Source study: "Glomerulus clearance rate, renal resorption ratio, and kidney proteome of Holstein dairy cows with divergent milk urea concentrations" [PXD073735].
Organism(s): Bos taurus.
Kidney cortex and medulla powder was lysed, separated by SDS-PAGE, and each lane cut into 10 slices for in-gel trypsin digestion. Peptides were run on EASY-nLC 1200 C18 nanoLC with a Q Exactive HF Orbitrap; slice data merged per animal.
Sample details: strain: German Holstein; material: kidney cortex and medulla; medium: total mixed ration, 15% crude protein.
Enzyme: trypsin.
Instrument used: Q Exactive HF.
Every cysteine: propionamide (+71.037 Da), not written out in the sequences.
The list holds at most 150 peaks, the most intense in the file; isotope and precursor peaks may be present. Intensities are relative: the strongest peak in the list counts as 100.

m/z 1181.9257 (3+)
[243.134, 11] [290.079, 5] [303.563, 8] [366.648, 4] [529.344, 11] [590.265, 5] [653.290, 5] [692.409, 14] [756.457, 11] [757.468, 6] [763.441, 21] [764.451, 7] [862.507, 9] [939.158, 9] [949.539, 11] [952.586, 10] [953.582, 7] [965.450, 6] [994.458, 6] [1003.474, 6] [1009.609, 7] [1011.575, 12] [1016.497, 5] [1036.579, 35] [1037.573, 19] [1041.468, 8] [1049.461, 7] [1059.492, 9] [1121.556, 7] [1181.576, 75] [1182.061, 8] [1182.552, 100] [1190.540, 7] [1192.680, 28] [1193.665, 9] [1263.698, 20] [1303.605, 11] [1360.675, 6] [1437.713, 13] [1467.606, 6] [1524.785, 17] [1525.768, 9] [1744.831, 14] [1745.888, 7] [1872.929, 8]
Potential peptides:
1) EIISEMGELGMLGPTIQGYSCAGVSSVAYGLLAR 0.90
Calculated monoisotopic mass: 3542.7459 Da
Precursor error: +2.6 ppm
Taxon: Bos taurus
Order not fixed by the main ion series: E1-I2, I3-G10, P14-I16, G18-Y19, S20-C21, G23-V24, G30-R34
What each peak is: 529.344 = y5, 692.409 = y6, 763.441 = y7, 862.507 = y8, 949.539 = y9, 1036.579 = y10, 1192.680 = y12, 1263.698 = y13, 1524.785 = y15, 1744.831 = y17, 1872.929 = y18, 243.134 = b2, 1059.492 = b10, 1190.540 = b11, 1303.605 = b12, 1360.675 = b13, 764.451 = y7 isotope